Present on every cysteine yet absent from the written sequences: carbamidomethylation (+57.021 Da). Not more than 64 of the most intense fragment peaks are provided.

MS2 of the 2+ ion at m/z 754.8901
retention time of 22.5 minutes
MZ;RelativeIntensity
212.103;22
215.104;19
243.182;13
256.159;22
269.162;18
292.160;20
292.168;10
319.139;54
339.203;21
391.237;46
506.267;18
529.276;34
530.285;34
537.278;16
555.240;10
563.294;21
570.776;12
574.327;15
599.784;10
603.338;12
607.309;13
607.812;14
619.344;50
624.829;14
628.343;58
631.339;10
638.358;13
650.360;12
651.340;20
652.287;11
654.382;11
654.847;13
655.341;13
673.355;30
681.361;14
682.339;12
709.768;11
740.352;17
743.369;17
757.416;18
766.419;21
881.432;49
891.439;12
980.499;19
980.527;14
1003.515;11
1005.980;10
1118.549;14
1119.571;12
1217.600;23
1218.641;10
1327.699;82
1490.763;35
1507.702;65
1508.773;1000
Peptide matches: {"YKVDLFDVPLHY": 0.99}
Molecular formula: C74H105N15O19
Calculated mass: 1507.7711 Da
Explained intensity: 73%
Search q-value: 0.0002
Precursor neutral mass: 1507.766 Da
Order not shown by the fragments: P9-L10
Peak annotations: 1508.773 prec | 1327.699 b11 | 628.343 y5 | 319.139 y2 | 619.344 b5 | 881.432 b7 | 391.237 b3 | 530.285 b9-H2O++ | 529.276 y4 | 673.355 y11++ | 1217.600 y10 | 766.419 b6 | 980.499 b8 | 506.267 b4 | 743.369 y6 | 1118.549 y9 | 655.341 b11-H2O++ | 1003.515 y8 | 292.168 b2

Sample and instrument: Source organism: Akkermansia muciniphila ATCC BAA-835. Sample conditions: strain: ATCC BAA-835; treatment: monoculture; medium: BHI base medium; material: cell pellet; time: 24 h. The sample was digested using trypsin. Instrument: timsTOF Pro.